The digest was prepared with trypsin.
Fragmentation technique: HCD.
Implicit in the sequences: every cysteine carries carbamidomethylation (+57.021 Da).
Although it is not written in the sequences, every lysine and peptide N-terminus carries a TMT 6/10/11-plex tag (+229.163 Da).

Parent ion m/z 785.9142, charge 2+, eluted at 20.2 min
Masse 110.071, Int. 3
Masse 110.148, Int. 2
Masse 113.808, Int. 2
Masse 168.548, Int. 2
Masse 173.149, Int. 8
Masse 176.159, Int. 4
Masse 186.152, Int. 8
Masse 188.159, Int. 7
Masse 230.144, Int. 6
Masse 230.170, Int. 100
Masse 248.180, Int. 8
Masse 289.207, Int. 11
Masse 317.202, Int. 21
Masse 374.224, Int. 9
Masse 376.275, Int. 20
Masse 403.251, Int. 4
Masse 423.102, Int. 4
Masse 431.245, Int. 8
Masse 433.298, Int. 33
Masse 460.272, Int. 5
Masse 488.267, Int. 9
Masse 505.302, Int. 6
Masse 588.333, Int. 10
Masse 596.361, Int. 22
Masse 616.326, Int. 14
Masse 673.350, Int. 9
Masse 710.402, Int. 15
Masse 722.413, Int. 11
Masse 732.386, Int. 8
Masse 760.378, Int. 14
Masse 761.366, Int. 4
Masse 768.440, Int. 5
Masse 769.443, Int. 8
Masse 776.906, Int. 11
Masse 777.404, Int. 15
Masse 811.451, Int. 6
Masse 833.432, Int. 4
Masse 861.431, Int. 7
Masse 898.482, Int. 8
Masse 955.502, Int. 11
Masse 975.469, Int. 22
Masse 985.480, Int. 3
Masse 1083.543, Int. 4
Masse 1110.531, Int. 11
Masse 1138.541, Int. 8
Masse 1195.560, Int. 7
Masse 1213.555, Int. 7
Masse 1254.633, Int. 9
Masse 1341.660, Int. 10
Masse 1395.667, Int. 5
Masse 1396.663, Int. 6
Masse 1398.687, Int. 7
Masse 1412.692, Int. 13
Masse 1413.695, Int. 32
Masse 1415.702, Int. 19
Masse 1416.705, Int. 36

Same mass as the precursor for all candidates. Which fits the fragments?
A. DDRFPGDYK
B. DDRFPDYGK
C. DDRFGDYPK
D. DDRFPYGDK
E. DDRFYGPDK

B. Matched b and y fragment ions: 4 for A, 8 for B, 4 for C, 4 for D and 4 for E.

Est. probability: 0.90
Peak labels: 230.170 whole tag, 317.202 a1, 376.275 y1, 433.298 y2, 588.333 a3, 596.361 y3, 616.326 b3, 776.906 precursor-H2O^2, 777.404 precursor-NH3^2, 955.502 y6, 975.469 b6, 1138.541 b7, 1195.560 b8